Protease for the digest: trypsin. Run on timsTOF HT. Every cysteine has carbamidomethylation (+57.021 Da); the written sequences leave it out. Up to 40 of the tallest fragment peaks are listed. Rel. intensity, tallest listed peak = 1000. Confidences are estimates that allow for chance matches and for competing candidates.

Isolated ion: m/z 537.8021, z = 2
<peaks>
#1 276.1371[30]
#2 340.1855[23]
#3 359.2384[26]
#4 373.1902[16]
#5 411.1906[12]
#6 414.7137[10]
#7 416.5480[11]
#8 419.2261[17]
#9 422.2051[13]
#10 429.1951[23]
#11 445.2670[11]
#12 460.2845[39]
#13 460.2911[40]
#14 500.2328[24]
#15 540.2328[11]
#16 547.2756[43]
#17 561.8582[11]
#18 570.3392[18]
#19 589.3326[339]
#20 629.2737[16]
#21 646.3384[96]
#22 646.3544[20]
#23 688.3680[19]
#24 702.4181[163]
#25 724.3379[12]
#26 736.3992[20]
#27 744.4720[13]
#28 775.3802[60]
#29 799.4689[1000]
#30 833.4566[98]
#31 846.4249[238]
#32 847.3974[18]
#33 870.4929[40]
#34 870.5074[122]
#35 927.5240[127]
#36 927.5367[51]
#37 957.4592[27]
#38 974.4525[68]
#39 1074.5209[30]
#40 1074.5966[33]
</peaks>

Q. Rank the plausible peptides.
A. {"FGAPIETLAR": "very high"}

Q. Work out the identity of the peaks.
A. 276.1371: b3+, 340.1855: int(PIE), 359.2384: y3+, 373.1902: b4+, 460.2845: y4+, 589.3326: y5+, 702.4181: y6+, 799.4689: y7+, 870.5074: y8+, 927.5240: y9+, 1074.5966: precursor+

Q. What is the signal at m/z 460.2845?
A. At m/z 460.2845 the ion is y4+, which denotes the last 4 residues (TLAR), charge 1+.

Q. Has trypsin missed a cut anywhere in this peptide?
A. No site was missed.

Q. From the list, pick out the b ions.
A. b3 and b4.

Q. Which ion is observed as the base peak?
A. At m/z 799.4689: y7+, corresponding to the last 7 residues (PIETLAR), charge 1+.